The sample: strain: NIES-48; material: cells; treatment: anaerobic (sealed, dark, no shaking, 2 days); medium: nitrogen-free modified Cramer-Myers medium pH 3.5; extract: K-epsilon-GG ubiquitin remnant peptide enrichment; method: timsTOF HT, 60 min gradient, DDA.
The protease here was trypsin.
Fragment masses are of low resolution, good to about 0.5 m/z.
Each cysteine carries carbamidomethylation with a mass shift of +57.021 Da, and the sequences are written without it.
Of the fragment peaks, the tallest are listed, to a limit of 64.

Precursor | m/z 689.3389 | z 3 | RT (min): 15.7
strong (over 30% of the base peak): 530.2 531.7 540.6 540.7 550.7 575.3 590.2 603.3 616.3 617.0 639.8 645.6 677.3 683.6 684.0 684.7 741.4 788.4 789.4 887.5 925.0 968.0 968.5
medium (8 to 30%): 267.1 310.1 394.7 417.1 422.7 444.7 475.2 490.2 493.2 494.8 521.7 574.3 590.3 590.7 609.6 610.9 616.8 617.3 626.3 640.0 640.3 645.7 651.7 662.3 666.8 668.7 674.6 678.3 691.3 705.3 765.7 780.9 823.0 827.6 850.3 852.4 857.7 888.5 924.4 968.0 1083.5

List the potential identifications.
MSGGDHLHSGTVVGKLEGER
Reliability: 0.99

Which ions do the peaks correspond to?
| m/z | ion |
|---|---|
| 394.7 | y7++ |
| 490.2 | y4 or b10++ |
| 494.8 | y14+++ |
| 540.7 | b11++ |
| 590.2 | b12++ |
| 603.3 | y5 |
| 616.3 | y12++ |
| 639.8 | b13++ |
| 668.7 | b14++ |
| 683.6 | prec-H2O+++ |
| 684.7 | y13++ |
| 741.4 | y14++ |
| 788.4 | y7 |
| 887.5 | y8 |
| 888.5 | y8 13C |
| 925.0 | y18++ |
| 968.0 | y19++ |

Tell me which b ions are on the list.
b11, b12, b13 and b14.

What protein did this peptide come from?
Ribulose bisphosphate carboxylase large chain (rbcL, P00878), residues 320 to 339.

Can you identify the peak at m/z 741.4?
It is y14++ at m/z 741.4: the last 14 residues (LHSGTVVGKLEGER), charge 2+.

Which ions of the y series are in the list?
y5, y7, y8, y12, y13, y14, y18 and y19.